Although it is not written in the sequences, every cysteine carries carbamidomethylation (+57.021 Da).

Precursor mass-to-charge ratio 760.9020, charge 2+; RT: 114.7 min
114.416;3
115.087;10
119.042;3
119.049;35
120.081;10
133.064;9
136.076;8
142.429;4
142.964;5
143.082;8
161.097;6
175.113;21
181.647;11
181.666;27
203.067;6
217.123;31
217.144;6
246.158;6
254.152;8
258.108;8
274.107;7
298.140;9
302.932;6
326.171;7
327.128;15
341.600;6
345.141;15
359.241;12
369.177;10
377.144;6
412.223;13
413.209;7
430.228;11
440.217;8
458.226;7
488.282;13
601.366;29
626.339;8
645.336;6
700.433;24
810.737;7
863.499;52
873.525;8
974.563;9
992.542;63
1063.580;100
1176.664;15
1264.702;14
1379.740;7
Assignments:
1063.58  y9
992.54  y8
863.50  y7
601.37  y5
700.43  y6
1176.66  y10
327.13  b4-H2O
345.14  b4
488.28  y4
359.24  y3
430.23  a5
115.09  a2
143.08  b2
258.11  b3
136.08  immonium Y
440.22  b5-H2O
458.23  b5
246.16  y2
203.07  int(DS)
Peptide: AADSLAEYVLELAR (almost certain, 99%)
Calculated monoisotopic mass: 1519.7882 Da | Precursor mass error: +0.8 ppm | Explained intensity: 57% | Cleavages seen: 11 of 13 | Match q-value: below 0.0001 | Protein match: Conserved protein (Rv3773c, P72040) | Location: 142-155 | Neutral mass: 1519.789 Da | Order not fixed by the main ion series: A13-R14

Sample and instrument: The biological material was derived from Mycobacterium tuberculosis H37Rv. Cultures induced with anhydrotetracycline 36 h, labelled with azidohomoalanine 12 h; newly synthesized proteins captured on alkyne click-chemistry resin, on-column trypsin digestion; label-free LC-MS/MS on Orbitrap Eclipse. For digestion, trypsin was used. MS instrument: Orbitrap Eclipse.